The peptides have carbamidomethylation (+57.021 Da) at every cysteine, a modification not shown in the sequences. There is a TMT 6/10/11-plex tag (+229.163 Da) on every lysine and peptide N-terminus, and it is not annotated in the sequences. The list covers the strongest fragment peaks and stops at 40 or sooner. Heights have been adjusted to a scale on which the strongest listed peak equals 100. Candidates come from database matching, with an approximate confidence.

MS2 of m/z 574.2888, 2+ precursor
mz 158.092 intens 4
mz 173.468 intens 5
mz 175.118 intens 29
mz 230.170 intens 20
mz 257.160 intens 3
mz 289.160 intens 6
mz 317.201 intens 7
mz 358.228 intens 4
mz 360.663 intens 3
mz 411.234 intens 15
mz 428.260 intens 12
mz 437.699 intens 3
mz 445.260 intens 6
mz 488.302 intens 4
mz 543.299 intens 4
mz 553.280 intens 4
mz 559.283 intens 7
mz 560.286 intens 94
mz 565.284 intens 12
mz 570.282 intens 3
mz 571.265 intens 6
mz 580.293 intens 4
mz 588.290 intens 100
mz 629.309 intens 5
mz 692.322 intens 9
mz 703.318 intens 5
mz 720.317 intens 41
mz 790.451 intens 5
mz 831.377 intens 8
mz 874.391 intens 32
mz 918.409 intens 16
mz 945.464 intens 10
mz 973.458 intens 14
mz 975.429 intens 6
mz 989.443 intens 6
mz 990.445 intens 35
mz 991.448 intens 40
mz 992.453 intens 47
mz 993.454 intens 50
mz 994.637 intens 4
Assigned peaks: y1 (175.118) | y4 (428.260) | y5 (588.290) | y6 (703.318) | y7 (831.377) | b1 (317.201) | b2 (445.260) | b3 (560.286) | b4 (720.317) | b6 (874.391) | b7 (973.458) | y1-NH3 (158.092) | y2-NH3 (257.160) | y4-NH3 (411.234) | y5-NH3 (571.265) | a4 (692.322) | a7 (945.464) | prec-H2O 2+ (565.284) | tag ion (230.170)
Candidates:
1) SQDCPGVR, probability 99%
Modifications: only the fixed ones; Elemental formula: C43[13C]4H79N14[15N]O16S; Precursor error: -2.1 ppm; Cleavages seen: 6 of 7; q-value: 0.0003; Protein match: 37S ribosomal protein S12-like protein (CTHT_0037120, G0S7Q0); Position in protein: 125-132; Measured neutral mass: 1146.563 Da; Stretches of unproven order: P5-G6

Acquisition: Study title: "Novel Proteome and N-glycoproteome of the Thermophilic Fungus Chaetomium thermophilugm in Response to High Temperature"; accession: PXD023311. The sample was taken from Thermochaetoides thermophila. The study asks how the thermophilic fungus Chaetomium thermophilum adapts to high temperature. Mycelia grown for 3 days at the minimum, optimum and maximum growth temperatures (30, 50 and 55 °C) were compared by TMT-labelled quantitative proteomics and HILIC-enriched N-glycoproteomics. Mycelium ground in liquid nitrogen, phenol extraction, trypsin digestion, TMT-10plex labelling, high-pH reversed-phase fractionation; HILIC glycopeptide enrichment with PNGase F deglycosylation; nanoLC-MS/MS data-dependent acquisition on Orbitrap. Sample details: strain: CGMCC 3.17990; material: mycelium; medium: CCM medium; time: 3 days growth; temperature: 30, 50 and 55 °C mixed in one TMT set; fraction: 7. The enzyme used for digestion was trypsin. Acquisition details: instrument Q Exactive Plus, fragmentation HCD.